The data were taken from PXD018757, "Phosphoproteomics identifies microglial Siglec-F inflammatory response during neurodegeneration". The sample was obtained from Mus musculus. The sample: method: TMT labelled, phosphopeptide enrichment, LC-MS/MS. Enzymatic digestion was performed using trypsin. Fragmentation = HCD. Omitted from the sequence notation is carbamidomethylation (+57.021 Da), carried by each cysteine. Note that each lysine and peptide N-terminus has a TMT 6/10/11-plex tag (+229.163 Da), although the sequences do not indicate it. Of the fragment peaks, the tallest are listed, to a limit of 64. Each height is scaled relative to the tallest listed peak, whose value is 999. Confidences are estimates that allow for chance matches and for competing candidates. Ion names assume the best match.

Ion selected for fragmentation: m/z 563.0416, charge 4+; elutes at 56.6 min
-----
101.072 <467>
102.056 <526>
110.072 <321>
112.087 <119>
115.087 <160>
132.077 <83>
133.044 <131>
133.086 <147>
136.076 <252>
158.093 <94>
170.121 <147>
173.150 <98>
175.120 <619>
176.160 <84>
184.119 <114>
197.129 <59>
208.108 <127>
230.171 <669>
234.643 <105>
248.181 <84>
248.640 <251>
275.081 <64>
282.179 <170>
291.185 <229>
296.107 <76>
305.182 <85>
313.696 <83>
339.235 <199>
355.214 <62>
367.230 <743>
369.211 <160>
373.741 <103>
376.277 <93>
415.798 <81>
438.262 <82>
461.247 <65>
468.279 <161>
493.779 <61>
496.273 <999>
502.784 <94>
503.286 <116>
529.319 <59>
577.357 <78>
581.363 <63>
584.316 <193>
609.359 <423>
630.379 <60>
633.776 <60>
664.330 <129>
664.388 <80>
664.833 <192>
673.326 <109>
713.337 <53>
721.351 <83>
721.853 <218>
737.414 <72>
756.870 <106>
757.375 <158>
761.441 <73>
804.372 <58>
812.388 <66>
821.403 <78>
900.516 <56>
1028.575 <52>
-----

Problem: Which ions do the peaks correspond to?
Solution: {"imm. Q": 101.072, "imm. E": 102.056, "imm. H": 110.072, "imm. R-NH3": 112.087, "imm. C(cam)": 133.044, "imm. Y": 136.076, "y1-NH3": 158.093, "y1": 175.120, "b1(2+)": 184.119, "intact tag": 230.171, "b2(2+)": 248.640, "int. NC": 275.081, "b3(2+)": 305.182, "a1": 339.235, "b1": 367.230, "b4(2+)": 369.211, "y4(2+)": 373.741, "y5(2+)": 438.262, "a2": 468.279, "y6-H2O(2+)": 493.779, "b2": 496.273, "y6(2+)": 502.784, "y6(2+) M+1": 503.286, "a3": 581.363, "y7(2+)": 584.316, "b3": 609.359, "y3-NH3": 630.379, "y8(2+)": 664.330, "y8(2+) M+1": 664.833, "y9(2+)": 721.351, "b4": 737.414, "y10(2+)": 756.870, "y10(2+) M+1": 757.375, "y11-NH3(2+)": 812.388}

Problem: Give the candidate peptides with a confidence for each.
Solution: HELQANCYEEVKDR
Chance of being right: 99%
Not ruled out: none found

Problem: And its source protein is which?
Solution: Cofilin-1 (Cfl1, P18760), residues 133 to 146.

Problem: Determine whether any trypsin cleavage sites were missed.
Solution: The chain stayed uncut after K12, which makes 1.

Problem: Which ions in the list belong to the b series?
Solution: b1, b2, b3 and b4.

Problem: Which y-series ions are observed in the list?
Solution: y1, y4, y5, y6, y7, y8, y9 and y10.